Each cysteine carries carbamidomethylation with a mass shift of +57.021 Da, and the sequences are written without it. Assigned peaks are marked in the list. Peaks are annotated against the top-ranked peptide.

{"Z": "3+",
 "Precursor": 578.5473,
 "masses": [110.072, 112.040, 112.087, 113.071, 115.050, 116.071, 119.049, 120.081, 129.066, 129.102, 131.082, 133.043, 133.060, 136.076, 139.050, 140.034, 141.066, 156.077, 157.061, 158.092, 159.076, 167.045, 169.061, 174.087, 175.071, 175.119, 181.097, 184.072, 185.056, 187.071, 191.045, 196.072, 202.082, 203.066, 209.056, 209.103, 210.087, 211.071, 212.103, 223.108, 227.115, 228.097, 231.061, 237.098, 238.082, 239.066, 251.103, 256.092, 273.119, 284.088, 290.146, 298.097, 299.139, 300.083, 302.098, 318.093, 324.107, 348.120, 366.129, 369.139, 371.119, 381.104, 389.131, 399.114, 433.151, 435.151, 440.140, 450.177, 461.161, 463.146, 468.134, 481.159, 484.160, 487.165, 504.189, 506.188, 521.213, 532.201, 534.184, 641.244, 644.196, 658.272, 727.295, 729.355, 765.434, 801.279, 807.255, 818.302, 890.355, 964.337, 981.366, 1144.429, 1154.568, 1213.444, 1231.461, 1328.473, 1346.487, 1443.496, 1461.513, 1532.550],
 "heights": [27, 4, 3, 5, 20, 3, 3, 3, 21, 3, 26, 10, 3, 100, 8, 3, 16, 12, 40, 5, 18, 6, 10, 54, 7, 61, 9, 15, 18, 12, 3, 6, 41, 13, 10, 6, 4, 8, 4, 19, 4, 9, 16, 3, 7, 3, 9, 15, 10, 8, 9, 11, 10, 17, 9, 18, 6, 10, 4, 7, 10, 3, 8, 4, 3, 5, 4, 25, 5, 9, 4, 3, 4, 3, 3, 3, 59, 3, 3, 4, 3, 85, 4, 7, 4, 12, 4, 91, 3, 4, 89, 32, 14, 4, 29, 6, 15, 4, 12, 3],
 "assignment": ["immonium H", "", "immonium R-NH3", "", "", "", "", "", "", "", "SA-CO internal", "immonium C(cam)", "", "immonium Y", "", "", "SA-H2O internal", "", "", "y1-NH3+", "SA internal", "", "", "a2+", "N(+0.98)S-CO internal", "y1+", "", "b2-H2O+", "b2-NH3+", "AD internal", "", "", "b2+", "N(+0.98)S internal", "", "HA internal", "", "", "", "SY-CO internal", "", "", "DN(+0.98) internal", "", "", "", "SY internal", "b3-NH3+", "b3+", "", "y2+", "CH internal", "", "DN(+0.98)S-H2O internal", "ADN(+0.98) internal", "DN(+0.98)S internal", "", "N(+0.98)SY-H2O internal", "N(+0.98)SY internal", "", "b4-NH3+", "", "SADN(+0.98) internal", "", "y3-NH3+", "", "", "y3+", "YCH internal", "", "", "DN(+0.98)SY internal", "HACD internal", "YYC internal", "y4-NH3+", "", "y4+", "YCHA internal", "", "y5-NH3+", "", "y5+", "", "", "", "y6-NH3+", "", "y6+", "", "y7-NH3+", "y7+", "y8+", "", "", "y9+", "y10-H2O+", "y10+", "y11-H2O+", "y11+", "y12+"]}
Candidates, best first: {"NSADN(+0.98)SYYCHACDR": "leaning, 80%", "N(+0.98)SADNSYYCHACDR": "doubtful, 10%"}
Observed mass: 1732.620 Da

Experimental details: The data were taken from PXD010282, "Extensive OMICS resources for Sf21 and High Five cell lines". Species listed for the study: Spodoptera frugiperda and Trichoplusia ni. For digestion, trypsin was used. Note that fragments of known charge are reported as if singly charged.